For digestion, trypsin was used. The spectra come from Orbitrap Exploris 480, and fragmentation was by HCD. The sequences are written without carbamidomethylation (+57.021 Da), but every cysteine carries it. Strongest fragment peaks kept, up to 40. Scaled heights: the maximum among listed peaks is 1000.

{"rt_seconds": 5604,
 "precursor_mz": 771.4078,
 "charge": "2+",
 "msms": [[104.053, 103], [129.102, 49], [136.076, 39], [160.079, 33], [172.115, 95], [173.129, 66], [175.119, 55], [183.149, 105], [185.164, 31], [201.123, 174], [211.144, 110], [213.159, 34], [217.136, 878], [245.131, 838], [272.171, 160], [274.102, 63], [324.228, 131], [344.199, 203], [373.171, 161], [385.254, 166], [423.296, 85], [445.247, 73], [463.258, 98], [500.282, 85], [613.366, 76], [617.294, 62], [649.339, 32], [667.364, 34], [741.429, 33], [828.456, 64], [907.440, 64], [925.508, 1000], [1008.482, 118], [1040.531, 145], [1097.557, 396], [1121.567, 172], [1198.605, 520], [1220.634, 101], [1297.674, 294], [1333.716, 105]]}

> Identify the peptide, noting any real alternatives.
MIVTGDPSQIDLPR
Certainty: very strong, 99%

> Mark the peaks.
104.05 → M immonium
173.13 → VT-CO internal
175.12 → y1
183.15 → LP-CO internal
185.16 → IV-CO internal
201.12 → VT internal
211.14 → LP internal
213.16 → IV internal
217.14 → a2
245.13 → b2
272.17 → y2
274.10 → TGD internal
344.20 → b3
373.17 → VTGD internal
385.25 → y3
445.25 → b4
463.26 → y8++
500.28 → y4
613.37 → y5
617.29 → b6
649.34 → y12++
741.43 → y6
828.46 → y7
925.51 → y8
1040.53 → y9
1097.56 → y10
1198.61 → y11
1297.67 → y12

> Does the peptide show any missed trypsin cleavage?
Missed sites: 0.

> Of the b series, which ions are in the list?
b2, b3, b4 and b6.

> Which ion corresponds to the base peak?
It is y8 at m/z 925.508: the last 8 residues (PSQIDLPR), charge 1+.